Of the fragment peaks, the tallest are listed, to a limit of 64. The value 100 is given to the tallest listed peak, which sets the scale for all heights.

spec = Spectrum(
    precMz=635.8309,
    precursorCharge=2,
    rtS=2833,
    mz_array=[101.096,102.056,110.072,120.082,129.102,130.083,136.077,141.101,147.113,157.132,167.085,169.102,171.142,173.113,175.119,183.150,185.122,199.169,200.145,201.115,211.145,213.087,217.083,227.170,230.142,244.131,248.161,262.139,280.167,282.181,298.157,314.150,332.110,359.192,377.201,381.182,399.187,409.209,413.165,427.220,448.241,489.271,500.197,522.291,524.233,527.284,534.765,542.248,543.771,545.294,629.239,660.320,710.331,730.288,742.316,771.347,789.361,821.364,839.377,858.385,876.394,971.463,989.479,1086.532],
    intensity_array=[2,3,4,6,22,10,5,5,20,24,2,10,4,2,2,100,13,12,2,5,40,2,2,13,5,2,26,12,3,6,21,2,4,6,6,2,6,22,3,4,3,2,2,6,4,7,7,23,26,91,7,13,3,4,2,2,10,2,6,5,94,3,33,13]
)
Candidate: LAPLSEDPAETK (99%)
PTMs: none
Mass error: +1.6 ppm
Order not fixed by the main ion series: L1-A2
Annotation: 102.056 E immonium; 129.102 y1-H2O; 147.113 y1; 157.132 a2; 183.150 internal PL-CO; 211.145 internal PL; 213.087 internal DP; 217.083 internal SE; 248.161 y2; 282.181 b3; 332.110 internal SED; 359.192 y3-H2O; 377.201 y3; 399.187 internal PAET; 413.165 internal EDPA; 427.220 internal PLSE; 448.241 y4; 527.284 y5-H2O; 534.765 y10-H2O++; 542.248 internal PLSED; 543.771 y10++; 545.294 y5; 660.320 y6; 771.347 y7-H2O; 789.361 y7; 858.385 y8-H2O; 876.394 y8; 971.463 y9-H2O; 989.479 y9; 1086.532 y10

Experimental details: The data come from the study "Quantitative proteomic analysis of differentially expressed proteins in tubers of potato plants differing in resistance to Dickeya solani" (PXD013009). The sample is from Solanum tuberosum. Sample details: material: tuber tissue. The digest was prepared with trypsin. The instrument was Q Exactive.